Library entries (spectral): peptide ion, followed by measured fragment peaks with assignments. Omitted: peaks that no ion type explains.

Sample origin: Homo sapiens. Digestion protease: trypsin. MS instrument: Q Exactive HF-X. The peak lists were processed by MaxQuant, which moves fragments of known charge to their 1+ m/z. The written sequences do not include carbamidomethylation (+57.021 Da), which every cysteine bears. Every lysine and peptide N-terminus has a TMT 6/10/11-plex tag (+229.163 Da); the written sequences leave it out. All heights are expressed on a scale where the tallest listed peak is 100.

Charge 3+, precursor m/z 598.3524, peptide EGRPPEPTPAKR
<peaks>
112.087, 1 [imm. R-NH3]
175.119, 6 [y1]
230.170, 8 [whole tag]
350.737, 1 [y4++]
359.213, 2 [b1]
555.308, 5 [b3-NH3]
572.336, 2 [b3]
602.847, 1 [y9-NH3++]
652.362, 3 [b4-NH3]
683.442, 1 [y4-NH3]
700.467, 2 [y4]
867.489, 12 [a6]
878.458, 2 [b6-NH3]
881.544, 1 [y6-NH3]
895.484, 15 [b6]
898.567, 19 [y6]
1124.663, 2 [y8]
1221.716, 10 [y9]
1434.840, 5 [y11]
1793.047, 100 [p]
</peaks>
P(correct): 99%

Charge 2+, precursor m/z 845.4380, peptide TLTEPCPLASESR
<peaks>
112.087, 5 [imm. R-NH3]
158.092, 8 [y1-NH3]
175.119, 25 [y1]
230.170, 72 [whole tag]
245.124, 13 [y2-NH3]
262.151, 51 [y2]
303.222, 16 [a1]
331.218, 51 [b1]
416.306, 11 [a2]
426.291, 6 [b2-H2O]
444.302, 34 [b2]
478.225, 5 [y4]
517.355, 4 [a3]
527.338, 5 [b3-H2O]
545.350, 35 [b3]
549.263, 7 [y5]
646.398, 13 [a4]
674.393, 76 [b4]
742.372, 6 [y7-NH3]
759.398, 9 [y7]
903.480, 4 [a6]
931.476, 16 [b6]
999.460, 6 [y9-NH3]
1016.482, 100 [y9]
1145.525, 16 [y10]
1212.643, 5 [b9]
</peaks>
P(correct): 99%

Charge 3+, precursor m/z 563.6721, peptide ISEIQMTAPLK
<peaks>
101.071, 17 [imm. Q]
102.055, 4 [imm. E]
104.053, 16 [imm. M]
230.170, 100 [whole tag]
315.259, 11 [a1]
343.254, 19 [b1]
376.276, 82 [y1]
430.287, 7 [b2]
489.360, 36 [y2]
531.334, 6 [a3]
541.318, 3 [b3-H2O]
559.329, 81 [b3]
586.413, 88 [y3]
644.419, 8 [a4]
657.450, 13 [y4]
672.413, 45 [b4]
758.500, 5 [y5]
772.477, 5 [a5]
800.472, 47 [b5]
931.512, 5 [b6]
1313.734, 18 [b10]
</peaks>
P(correct): 99%